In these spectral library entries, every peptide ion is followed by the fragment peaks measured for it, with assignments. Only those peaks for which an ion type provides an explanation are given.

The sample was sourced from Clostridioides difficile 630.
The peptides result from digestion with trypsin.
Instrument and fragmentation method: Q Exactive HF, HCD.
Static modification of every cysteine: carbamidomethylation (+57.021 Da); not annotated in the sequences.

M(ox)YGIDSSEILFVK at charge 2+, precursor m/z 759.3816
120.081 <0.49> imm F
129.103 <0.42> y1-H2O
130.087 <0.17> y1-NH3
136.076 <0.68> imm Y
147.113 <0.38> y1
233.166 <0.18> LF-CO internal
246.181 <0.18> y2
247.109 <0.19> b2-CH4SO
261.160 <0.19> LF internal
283.111 <1.00> a2
304.129 <0.20> b3-CH4SO
311.107 <0.80> b2
368.128 <0.55> b3
393.250 <0.37> y3
419.142 <0.05> DSSE internal
506.334 <0.22> y4
619.422 <0.05> y5
835.497 <0.06> y7
922.521 <0.29> y8
1037.548 <0.59> y9
1150.644 <0.15> y10
1207.668 <0.34> y11
1370.725 <0.06> y12
Assignment confidence: 99%

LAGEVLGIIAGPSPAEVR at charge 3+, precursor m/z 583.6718
102.055 <0.09> imm E
157.134 <0.13> a2
167.083 <0.06> PS-H2O internal
175.119 <0.24> y1
185.091 <0.13> PS internal
185.128 <0.12> b2
258.109 <0.08> AGE internal
274.186 <0.15> y2
284.197 <0.13> LGI internal
286.164 <0.31> y5^2+
371.194 <0.07> b4
378.207 <0.12> y7^2+
470.264 <0.08> b5
571.318 <0.81> y5
612.372 <0.10> a7
622.359 <0.07> b7-H2O
640.364 <0.42> b7
658.352 <0.30> y6
735.437 <0.09> b8-H2O
753.452 <0.42> b8
755.402 <0.85> y7
812.426 <1.00> y8
883.462 <0.78> y9
996.547 <0.14> y10
Assignment confidence: 90%

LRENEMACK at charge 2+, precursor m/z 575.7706
102.055 <0.04> imm E
104.053 <0.12> imm M
129.102 <0.60> y1-H2O
130.087 <0.39> y1-NH3
133.043 <0.45> imm C(cam)
147.113 <0.48> y1
232.074 <0.04> AC internal
253.165 <0.14> b2-NH3
270.191 <0.04> b2
289.133 <0.16> y2-H2O
290.115 <0.13> y2-NH3
307.144 <0.72> y2
321.664 <0.04> b5^2+
375.132 <0.02> NEM internal
378.181 <0.21> y3
422.702 <0.03> b7^2+
509.226 <0.07> y4
513.282 <0.07> b4
566.769 <0.02> parent-H2O^2+
567.261 <0.08> parent-NH3^2+
614.325 <0.13> a5
642.321 <0.58> b5
745.368 <0.15> a6
773.361 <0.49> b6
816.404 <0.66> a7
844.399 <1.00> b7
881.349 <0.07> y7
976.435 <0.31> a8
1004.428 <0.32> b8
Assignment confidence: 99%

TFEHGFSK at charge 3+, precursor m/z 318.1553
102.056 <0.03> imm E
110.072 <0.35> imm H
120.081 <1.00> imm F
129.103 <0.51> y1-H2O
130.087 <0.28> y1-NH3
147.113 <0.29> y1
195.088 <0.14> HG internal
216.135 <0.09> y2-H2O
221.129 <0.30> a2
234.145 <0.22> y2
249.098 <0.18> EH-H2O internal
249.124 <0.22> b2
267.108 <0.11> EH internal
277.119 <0.06> FE internal
288.151 <0.28> y5^2+
342.156 <0.07> HGF internal
343.667 <0.19> y6-H2O^2+
352.672 <0.05> y6^2+
381.214 <0.08> y3
414.180 <0.06> FEH internal
420.225 <0.03> y4-H2O
426.208 <0.11> y7^2+
429.190 <0.05> HGFS internal
438.235 <0.32> y4
471.202 <0.05> FEHG internal
557.284 <0.03> y5-H2O
575.294 <0.22> y5
704.334 <0.06> y6
Assignment confidence: 99%

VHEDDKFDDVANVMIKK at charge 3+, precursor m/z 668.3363
104.053 <0.06> imm M
110.072 <0.43> imm H
120.081 <0.23> imm F
129.103 <1.00> y1-H2O
130.087 <0.22> y1-NH3
147.113 <0.33> y1
209.139 <0.17> a2
237.135 <0.63> b2
257.198 <0.06> y2-H2O
275.208 <0.27> y2
285.155 <0.06> VAN internal
366.176 <0.06> b3
481.203 <0.06> b4
493.716 <0.06> b8^2+
519.331 <0.10> y4
551.227 <0.19> b9^2+
596.230 <0.06> b5
693.299 <0.12> b12^2+
732.439 <0.13> y6
742.835 <0.06> b13^2+
803.482 <0.35> y7
875.430 <0.05> y15-NH3^2+
883.929 <0.17> y15^2+
902.549 <0.11> y8
1017.576 <0.14> y9
1132.592 <0.17> y10
Assignment confidence: 99%

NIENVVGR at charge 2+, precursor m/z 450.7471
102.056 <0.04> imm E
158.092 <0.06> y1-NH3
175.119 <0.14> y1
186.124 <0.01> NV-CO internal
200.140 <0.97> a2
211.109 <0.04> b2-NH3
214.119 <0.02> NV internal
215.114 <0.04> y2-NH3
226.082 <0.01> EN-H2O internal
228.135 <0.12> b2
232.141 <0.11> y2
244.093 <0.06> EN internal
314.182 <0.06> y3-NH3
325.152 <0.04> ENV-H2O internal
331.209 <0.14> y3
340.153 <0.01> b3-NH3
343.163 <0.08> ENV internal
357.177 <0.05> b3
430.278 <0.10> y4
527.294 <0.04> y5-NH3
544.321 <0.35> y5
655.351 <0.17> y6-H2O
673.364 <1.00> y6
786.452 <0.02> y7
Assignment confidence: 99%